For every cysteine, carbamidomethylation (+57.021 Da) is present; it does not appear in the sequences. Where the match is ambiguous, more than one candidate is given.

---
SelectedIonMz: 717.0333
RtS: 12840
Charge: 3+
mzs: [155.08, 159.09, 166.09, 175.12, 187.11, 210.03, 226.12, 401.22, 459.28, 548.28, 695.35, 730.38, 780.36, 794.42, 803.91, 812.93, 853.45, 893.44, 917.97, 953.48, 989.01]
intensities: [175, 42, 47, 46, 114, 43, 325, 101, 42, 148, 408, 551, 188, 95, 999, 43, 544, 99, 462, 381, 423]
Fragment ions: y1 (175.12), y3 (459.28), y13^2 (730.38), y14^2 (803.91), y15^2 (853.45), y16^2 (917.97), y17^2 (953.48), y18^2 (989.01), b2-H2O (155.08), b3-H2O (226.12)
Candidate sequences:
* ATAAEVFGVALEDVTTDQRR (fairly high)
Calculated monoisotopic mass: 2148.0811 Da; Explained intensity: 75%; Bond coverage: 8 of 19; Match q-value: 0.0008; Protein match: DNA polymerase I (polA, Q88RK6); Protein positions: 723-742; Taxon: Pseudomonas putida; Measured neutral mass: 2148.078 Da; Residues whose order the peaks leave open: A1-T2, G8-D17, Q18-R19

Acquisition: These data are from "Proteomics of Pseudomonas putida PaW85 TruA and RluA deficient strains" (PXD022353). Sample origin: Pseudomonas putida KT2440. The sample: strain: PaW85 (KT2440 isogenic); material: whole cells; genotype: rluA deletion; medium: M9 glucose + casamino acids; time: mid-log phase. For digestion, trypsin was used. Measurements were performed with LTQ Orbitrap XL as the instrument.